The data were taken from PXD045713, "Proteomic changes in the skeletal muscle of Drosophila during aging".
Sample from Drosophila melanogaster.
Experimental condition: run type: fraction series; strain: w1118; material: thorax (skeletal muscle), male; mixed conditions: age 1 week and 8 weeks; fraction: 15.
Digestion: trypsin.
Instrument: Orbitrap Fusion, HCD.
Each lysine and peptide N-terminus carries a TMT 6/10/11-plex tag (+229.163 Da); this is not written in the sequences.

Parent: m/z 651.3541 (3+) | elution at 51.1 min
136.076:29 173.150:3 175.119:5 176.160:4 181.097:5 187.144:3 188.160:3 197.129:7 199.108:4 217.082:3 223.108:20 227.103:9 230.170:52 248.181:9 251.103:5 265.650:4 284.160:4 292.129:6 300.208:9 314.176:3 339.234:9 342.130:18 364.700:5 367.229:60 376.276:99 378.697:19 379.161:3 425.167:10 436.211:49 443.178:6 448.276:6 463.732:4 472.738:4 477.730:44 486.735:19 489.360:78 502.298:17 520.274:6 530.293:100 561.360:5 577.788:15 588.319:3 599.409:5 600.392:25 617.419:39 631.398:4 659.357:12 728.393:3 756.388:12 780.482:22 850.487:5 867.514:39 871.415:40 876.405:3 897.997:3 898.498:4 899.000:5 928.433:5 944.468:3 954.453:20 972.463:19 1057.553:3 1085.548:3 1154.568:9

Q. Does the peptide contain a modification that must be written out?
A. No modification to report.

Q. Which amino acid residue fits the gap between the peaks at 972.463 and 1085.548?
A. Gap 113.085: leucine or isoleucine (L/I), residue mass 113.084.

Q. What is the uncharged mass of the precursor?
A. The value is 1951.040 Da, the product of (m/z − 1.00728) and 3.

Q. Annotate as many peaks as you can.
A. 376.276 -> y1, 489.360 -> y2, 617.419 -> y3, 780.482 -> y4, 867.514 -> y5, 367.229 -> b1, 530.293 -> b2, 265.650 -> b2^2, 314.176 -> b3^2, 756.388 -> b4, 378.697 -> b4^2, 871.415 -> b5, 436.211 -> b5^2, 972.463 -> b6, 486.735 -> b6^2, 1085.548 -> b7, 599.409 -> y3-H2O, 600.392 -> y3-NH3, 850.487 -> y5-NH3, 954.453 -> b6-H2O, 477.730 -> b6-H2O^2, 1154.568 -> b8-H2O, 577.788 -> b8-H2O^2, 339.234 -> a1, 502.298 -> a2, 728.393 -> a4, 944.468 -> a6, 1057.553 -> a7, 199.108 -> internal PE-CO, 217.082 -> internal DT, 223.108 -> internal SY-CO, 227.103 -> internal PE, 251.103 -> internal SY, 292.129 -> internal YQ, 342.130 -> internal PED, 379.161 -> internal SYQ, 443.178 -> internal PEDT, 136.076 -> immonium Y, 230.170 -> intact tag

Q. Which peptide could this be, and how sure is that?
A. HYPEDTISYQIK
Conf.: very strong, 99%

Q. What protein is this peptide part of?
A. RE40914p (Dmel\CG7071, Q8SXS0), residues 190 to 201.

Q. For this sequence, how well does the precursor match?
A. Calculation gives m/z 651.3558, hence an error of -2.7 ppm.

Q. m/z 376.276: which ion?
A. Assignment for m/z 376.276: y1, i.e. the last residue (K), charge 1+.

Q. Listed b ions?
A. b1, b2, b3, b4, b5, b6 and b7.